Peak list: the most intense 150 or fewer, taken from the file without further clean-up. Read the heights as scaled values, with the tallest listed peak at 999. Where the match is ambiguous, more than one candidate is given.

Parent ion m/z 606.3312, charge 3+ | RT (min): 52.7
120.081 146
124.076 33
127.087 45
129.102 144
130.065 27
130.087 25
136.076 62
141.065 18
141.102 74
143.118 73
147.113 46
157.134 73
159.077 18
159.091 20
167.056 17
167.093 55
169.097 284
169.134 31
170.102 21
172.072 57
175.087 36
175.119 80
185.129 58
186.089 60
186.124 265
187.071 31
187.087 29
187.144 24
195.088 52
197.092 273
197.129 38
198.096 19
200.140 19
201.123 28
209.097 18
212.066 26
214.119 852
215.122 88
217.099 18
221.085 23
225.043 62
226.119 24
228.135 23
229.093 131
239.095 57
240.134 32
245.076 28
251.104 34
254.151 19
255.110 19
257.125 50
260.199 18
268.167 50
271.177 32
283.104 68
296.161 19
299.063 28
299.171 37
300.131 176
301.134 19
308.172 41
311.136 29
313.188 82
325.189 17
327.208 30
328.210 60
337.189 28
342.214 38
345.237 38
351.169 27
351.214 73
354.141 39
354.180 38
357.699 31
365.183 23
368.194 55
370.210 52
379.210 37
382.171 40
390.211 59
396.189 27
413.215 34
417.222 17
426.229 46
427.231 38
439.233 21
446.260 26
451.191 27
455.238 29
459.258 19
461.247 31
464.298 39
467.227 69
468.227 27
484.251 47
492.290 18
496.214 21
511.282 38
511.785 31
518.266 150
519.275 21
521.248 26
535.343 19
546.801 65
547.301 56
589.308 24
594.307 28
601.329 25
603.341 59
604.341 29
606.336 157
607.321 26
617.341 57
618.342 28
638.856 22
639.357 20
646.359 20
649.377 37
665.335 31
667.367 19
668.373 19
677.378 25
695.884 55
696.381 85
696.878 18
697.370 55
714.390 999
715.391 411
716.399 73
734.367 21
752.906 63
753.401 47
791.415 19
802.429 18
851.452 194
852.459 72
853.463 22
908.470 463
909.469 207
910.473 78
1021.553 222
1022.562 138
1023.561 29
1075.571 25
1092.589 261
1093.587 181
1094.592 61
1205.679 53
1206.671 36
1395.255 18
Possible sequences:
  VNVNGGAIALGHPVGASGAR - high
Chemical formula: C77H129N27O24
Monoisotopic mass: 1815.9704 Da
Intensity explained: 71%
Measured neutral mass: 1815.972 Da
Fragment assignments: 714.390: y8 | 214.119: b2 | 908.470: y10 | 715.391: y8 iso1 | 197.092: b2-NH3 | 186.124: a2 | 1092.589: y12 | 1021.553: y11 | 909.469: y10 iso1 | 851.452: y9 | 1093.587: y12 iso1 | 300.131: int(NGGA) | 606.336: prec^3 | 518.266: y6 | 1022.562: y11 iso1 | 229.093: int(NGG) | 215.122: b2 iso1 | 696.381: y8-H2O | 313.188: b3 | 175.119: y1 | 910.473: y10 iso2 | 157.134: int(AI-CO) | 716.399: y8 iso2 | 852.459: y9 iso1 | 467.227: b5-NH3 | 546.801: y12^2 | 752.906: y17^2 | 1094.592: y12 iso2 | 186.089: int(GGA) | 390.211: y4 | 603.341: y13^2 | 185.129: int(AI) | 617.341: y7 | 172.072: int(NG) | 547.301: y12^2 iso1 | 697.370: y8-NH3 | 695.884: y16^2 | 167.093: int(GH-CO) | 1205.679: y13 | 195.088: int(GH) | 484.251: b5 | 753.401: y17^2 iso1 | 426.229: y9^2 | 308.172: int(LGH) | 197.129: int(PV) | 511.282: y11^2 | 299.171: int(GGAI) | 379.210: int(ALGH) | 511.785: y11^2 iso1 | 461.247: y5 | 357.699: y8^2 | 169.134: int(PV-CO) | 1023.561: y11 iso2 | 594.307: b7-H2O | 618.342: y7 iso1 | 468.227: b5-NH3 iso1 | 1075.571: y12-NH3 | 228.135: int(VGA) | 853.463: y9 iso2 | 638.856: y14^2 | 639.357: y14^2 iso1 | 254.151: int(PVG) | 667.367: y15^2 | 296.161: b3-NH3 | 198.096: b2-NH3 iso1 | 301.134: int(NGGA) iso1 | 159.077: int(AS) | 802.429: y18^2 | 141.065: int(AS-H2O) | 325.189: int(PVGA) | 417.222: y9-H2O^2

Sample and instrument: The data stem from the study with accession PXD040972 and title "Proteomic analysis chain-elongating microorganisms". Conditions of this sample: organism: Clostridium kluyveri-dominated enrichment culture; material: cell pellet; medium: mineral medium. Digestion was done with trypsin. The instrument in this experiment was Q Exactive; ions were fragmented by HCD.